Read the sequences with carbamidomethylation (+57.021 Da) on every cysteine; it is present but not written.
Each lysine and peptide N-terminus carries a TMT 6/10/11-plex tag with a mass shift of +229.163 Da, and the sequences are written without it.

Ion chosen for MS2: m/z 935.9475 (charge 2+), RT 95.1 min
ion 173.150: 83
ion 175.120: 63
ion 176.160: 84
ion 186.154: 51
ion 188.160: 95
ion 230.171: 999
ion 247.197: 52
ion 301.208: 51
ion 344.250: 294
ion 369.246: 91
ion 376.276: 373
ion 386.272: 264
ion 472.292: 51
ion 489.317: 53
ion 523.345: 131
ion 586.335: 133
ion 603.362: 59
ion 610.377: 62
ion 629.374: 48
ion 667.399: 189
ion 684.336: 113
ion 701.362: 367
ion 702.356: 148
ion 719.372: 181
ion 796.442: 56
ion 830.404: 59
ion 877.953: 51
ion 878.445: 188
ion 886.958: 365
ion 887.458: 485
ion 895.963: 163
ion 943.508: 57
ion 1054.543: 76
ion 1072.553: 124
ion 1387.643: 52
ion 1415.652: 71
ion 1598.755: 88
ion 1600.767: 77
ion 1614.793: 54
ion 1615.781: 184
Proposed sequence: RMS[+79.9663]DEFEGSFK
Chance of being right: 0.99
Elemental formula: C73[13C]8H126N17[15N]2O27PS
Monoisotopic mass: 1869.8738 Da
Bonds covered: 8 of 10
Protein: Bcl2-associated agonist of cell death (Bad, Q61337)
Protein positions: 153-163
Protein's organism: Mus musculus
Measured neutral mass: 1869.880 Da
Interpreted peaks:
230.171,whole tag
887.458,precursor-H3PO4²⁺ M+1
376.276,y1
701.362,b4-H3PO4
886.958,precursor-H3PO4²⁺
386.272,b1
667.399,y4
586.335,b3-H3PO4
523.345,y2
1072.553,y7
1054.543,y7-H2O
610.377,y3
830.404,b5-H3PO4
943.508,y6
796.442,y5
489.317,a2
1387.643,y10-H3PO4

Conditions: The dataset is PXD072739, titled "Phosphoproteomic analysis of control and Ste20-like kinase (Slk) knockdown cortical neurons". Organism: Mus musculus. The study asks which phosphorylation sites in mouse cortical neurons depend on the kinase SLK. Cultured neurons were transduced with control or shRNA against Slk lentivirus (5 replicates each), TMT10plex-labelled, combined, phospho-enriched and fractionated, so each run holds all conditions mixed. Neurons lysed in SDS buffer with phosphatase inhibitors, lyophilized, trypsin digested, TMT10plex labelled, pooled, phosphopeptide enriched, fractionated by hydrophilic ion chromatography, analysed by nano LC-MS/MS on a Q Exactive. Recorded for this sample: material: cultured cortical neurons; time: 14-15 days in vitro; medium: Basal Medium Eagle with B-27, FBS, glucose, L-glutamine; extract: phosphopeptide enrichment; mixed conditions: control vector (channels 126-128C) and Slk knockdown shRNA (channels 129N-131). For digestion, trypsin was used. The peptide ions were fragmented by HCD; the mass spectrometer was Q Exactive.